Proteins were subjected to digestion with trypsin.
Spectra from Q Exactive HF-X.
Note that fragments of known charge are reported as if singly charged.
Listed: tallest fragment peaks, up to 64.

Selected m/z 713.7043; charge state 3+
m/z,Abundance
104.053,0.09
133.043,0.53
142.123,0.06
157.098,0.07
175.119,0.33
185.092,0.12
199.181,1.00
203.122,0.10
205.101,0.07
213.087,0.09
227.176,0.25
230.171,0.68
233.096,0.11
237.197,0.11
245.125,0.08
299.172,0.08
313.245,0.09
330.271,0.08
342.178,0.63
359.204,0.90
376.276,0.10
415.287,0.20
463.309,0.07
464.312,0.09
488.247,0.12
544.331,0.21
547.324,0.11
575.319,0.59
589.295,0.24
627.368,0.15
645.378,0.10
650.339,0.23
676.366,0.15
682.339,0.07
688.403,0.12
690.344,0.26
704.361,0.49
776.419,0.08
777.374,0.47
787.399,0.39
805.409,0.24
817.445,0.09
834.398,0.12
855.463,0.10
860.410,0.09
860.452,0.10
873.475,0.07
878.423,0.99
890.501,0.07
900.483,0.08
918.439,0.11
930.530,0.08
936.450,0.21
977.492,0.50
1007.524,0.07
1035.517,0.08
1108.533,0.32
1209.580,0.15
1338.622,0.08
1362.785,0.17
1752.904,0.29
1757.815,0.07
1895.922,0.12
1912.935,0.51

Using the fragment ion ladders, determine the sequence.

The neutral mass of the precursor (m/z 713.7043, 3+) is 2138.091 Da.

y-ion series, C-terminus onward, starting at 19.018 (water plus a proton):
y1 175.119: +156.101 = R
y3 359.204: +184.085 = a gap that may be P + S (this step gives no order)
y4 488.247: +129.043 = E
y5 589.295: +101.048 = T
y6 690.344: +101.049 = T
y7 777.374: +87.030 = S
y8 878.423: +101.049 = T
y9 977.492: +99.069 = V
y10 1108.533: +131.041 = M
y11 1209.580: +101.047 = T
y12 1338.622: +129.042 = E
y14 1752.904: +414.282 = a gap that may be G + K(+229.16) (this step gives no order)
y15 1912.935: +160.031 = C(+57.02)
Gap between the last y ion and the whole peptide (MH+): 226.16 = tentatively L/I + L/I

Series: b; read from: N-terminus; start: a proton (1.007):
b2 227.176: +226.169 = tentatively L/I + L/I
b? 930.530: +703.354 = a gap, not read here

What the steps support is [226.169 Da]C[Carbamidomethyl][414.282 Da]ETMVTSTTE[184.085 Da]R; they leave the rest open.

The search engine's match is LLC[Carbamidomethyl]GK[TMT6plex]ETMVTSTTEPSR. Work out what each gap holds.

LL accounts for the 226.169 gap (calc. 226.168).
GK[TMT6plex] accounts for the 414.282 gap (calc. 414.279).
PS accounts for the 184.085 gap (calc. 184.085).
Calculated mass 2138.091 Da; observed 2138.091 Da.

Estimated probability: 99%
Matched peaks: a2+ (199.181) | y8+ (878.423) | y3+ (359.204) | intact tag (230.171) | y3-NH3+ (342.178) | int. C[Carbamidomethyl]GK[TMT6plex] (575.319) | imm C(cam) (133.043) | y15+ (1912.935) | y9+ (977.492) | int. C[Carbamidomethyl]GK[TMT6plex]E (704.361) | y7+ (777.374) | y1+ (175.119) | y10+ (1108.533) | y14+ (1752.904) | y6+ (690.344) | b2+ (227.176) | y5+ (589.295) | int. GK[TMT6plex]E (544.331) | int. GK[TMT6plex] (415.287) | y11+ (1209.580) | int. LC[Carbamidomethyl]GK[TMT6plex] (688.403) | y4+ (488.247) | int. PS (185.092) | y15-NH3+ (1895.922) | int. TM (233.096) | int. GK[TMT6plex]ET (645.378) | y8-H2O+ (860.410) | imm M (104.053) | y12+ (1338.622) | b6+ (930.530) | y2-NH3+ (245.125) | int. TM-CO (205.101) | int. PS-CO (157.098)